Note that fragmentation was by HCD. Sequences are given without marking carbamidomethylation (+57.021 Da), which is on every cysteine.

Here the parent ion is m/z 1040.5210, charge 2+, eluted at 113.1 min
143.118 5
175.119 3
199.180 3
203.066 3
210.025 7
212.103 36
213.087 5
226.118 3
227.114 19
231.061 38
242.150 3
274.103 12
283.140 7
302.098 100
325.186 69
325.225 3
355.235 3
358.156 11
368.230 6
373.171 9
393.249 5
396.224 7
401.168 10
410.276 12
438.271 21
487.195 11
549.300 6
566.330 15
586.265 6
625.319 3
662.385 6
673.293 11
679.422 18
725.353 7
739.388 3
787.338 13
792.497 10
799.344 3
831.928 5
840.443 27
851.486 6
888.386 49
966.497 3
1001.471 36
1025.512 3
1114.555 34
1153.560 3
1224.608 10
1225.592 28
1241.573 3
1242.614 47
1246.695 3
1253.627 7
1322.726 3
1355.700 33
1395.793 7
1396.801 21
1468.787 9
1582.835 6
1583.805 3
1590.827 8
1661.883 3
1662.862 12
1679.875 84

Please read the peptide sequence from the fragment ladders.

The neutral mass calculated from the precursor m/z 1040.5210 and charge 2+ is 2079.027 Da.

y fragments, read from the C-terminus, starting with one water and one proton (19.018):
y2 227.114: +208.096 = possibly A + H
y3 358.156: +131.042 = M
y4 487.195: +129.039 = E
y5 586.265: +99.070 = V
y6 673.293: +87.028 = S
y7 787.338: +114.045 = N
y8 888.386: +101.048 = T
y9 1001.471: +113.085 = L/I
y10 1114.555: +113.084 = L/I
y11 1242.614: +128.059 = Q
y12 1355.700: +113.086 = L/I
y13 1468.787: +113.087 = L/I
y14 1582.835: +114.048 = N
y15 1679.875: +97.040 = P
From the end of the y ladder to the whole peptide (MH+): 400.16 = an unassigned stretch

In the b series, reading runs from the N-terminus and begins at a proton (1.007):
b2 231.061: +230.054 = possibly D + D
b3 302.098: +71.037 = A
b4 401.168: +99.070 = V
b ion 725.353: +324.185 = an unassigned stretch
b ion 966.497: +241.144 = possibly L/I + Q

Combined: [230.054 Da]AVPNLLQLLTNSVEM[208.096 Da]. These steps give only the mass of each gap. Read L as L or I.

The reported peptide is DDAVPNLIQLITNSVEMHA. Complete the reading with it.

DD accounts for the 230.054 gap (calc. 230.054).
HA accounts for the 208.096 gap (calc. 208.096).
Peptide mass: 2079.031 Da (calculated).

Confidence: almost certain, 99%
Interpreted peaks:
b3: 302.098
y15: 1679.875
internal PNL: 325.186
y8: 888.386
y11: 1242.614
b2: 231.061
y9: 1001.471
internal PN: 212.103
y10: 1114.555
y12: 1355.700
y11-17: 1225.592
y15^2+: 840.443
internal PNLI: 438.271
y2: 227.114
internal PNLIQ: 566.330
y7: 787.338
a3: 274.103
y15-17: 1662.862
y3: 358.156
y4: 487.195
y6: 673.293
b4: 401.168
y11-18: 1224.608
y13: 1468.787
a4: 373.171
b7: 725.353
y14: 1582.835
y5: 586.265
y15-17^2+: 831.928
internal LIQ: 355.235
b9: 966.497
a2: 203.066
internal IQ: 242.150
y15-18: 1661.883